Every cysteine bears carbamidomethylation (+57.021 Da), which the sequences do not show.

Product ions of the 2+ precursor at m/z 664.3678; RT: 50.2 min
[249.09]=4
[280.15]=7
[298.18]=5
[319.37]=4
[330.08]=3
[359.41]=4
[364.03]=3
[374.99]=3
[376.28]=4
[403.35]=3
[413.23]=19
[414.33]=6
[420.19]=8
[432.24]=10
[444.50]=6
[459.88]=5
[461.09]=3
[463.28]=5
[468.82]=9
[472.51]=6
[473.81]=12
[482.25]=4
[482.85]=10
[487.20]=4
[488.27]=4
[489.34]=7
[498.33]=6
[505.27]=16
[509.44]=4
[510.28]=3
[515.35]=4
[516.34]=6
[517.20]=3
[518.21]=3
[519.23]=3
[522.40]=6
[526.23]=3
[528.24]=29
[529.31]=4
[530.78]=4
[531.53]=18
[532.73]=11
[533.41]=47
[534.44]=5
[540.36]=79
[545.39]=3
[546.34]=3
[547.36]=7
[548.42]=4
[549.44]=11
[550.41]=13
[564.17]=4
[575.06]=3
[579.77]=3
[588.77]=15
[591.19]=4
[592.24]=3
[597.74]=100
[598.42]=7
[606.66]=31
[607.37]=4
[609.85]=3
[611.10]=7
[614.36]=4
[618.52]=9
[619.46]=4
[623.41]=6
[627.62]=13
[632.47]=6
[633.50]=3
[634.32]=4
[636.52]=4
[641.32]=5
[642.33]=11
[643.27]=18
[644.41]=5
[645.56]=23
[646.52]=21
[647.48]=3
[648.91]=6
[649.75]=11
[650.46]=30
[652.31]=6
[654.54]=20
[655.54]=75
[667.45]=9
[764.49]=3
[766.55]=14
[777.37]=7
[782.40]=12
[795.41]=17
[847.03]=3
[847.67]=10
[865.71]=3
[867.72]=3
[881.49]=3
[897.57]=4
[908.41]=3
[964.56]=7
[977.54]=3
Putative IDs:
1. R[+6.0201]GVTIK[+6.0201]PTVDDD	99%
Formula: C43[13C]12H94N16O21; Calculated monoisotopic mass: 1326.7182 Da; Mass error: +2.1 ppm; Matched intensity: 47%; Protein match: Eukaryotic translation initiation factor 2 subunit 3, X-linked (Eif2s3x, Q9Z0N1); Protein's organism: Mus musculus; Observed mass: 1326.721 Da
Peaks accounted for: 249.09 (y2), 319.37 (b3), 364.03 (y3), 420.19 (b4), 463.28 (y4), 482.85 (b9++), 505.27 (a5 or y9++), 515.35 (b5-H2O), 516.34 (b5-NH3), 533.41 (b5), 534.44 (b5 13C), 540.36 (b10++), 564.17 (y5), 597.74 (b11++), 643.27 (y6-H2O), 644.41 (y6-H2O 13C), 650.46 (b6-NH3), 655.54 (prec-H2O++), 667.45 (b6), 764.49 (b7), 777.37 (y7-H2O), 795.41 (y7), 847.67 (b8-H2O), 865.71 (b8), 908.41 (y8), 964.56 (b9)

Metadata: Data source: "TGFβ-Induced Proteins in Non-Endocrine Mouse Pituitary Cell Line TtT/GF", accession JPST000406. The sample originates from Mus musculus. The sample: strain: TtT/GF; material: cultured cells; silac mix: vehicle (light) and TGFβ (heavy); fraction: fraction 6. Digestion protease: trypsin. Recorded on LTQ Orbitrap. Fragment masses are of low resolution, good to about 0.5 m/z.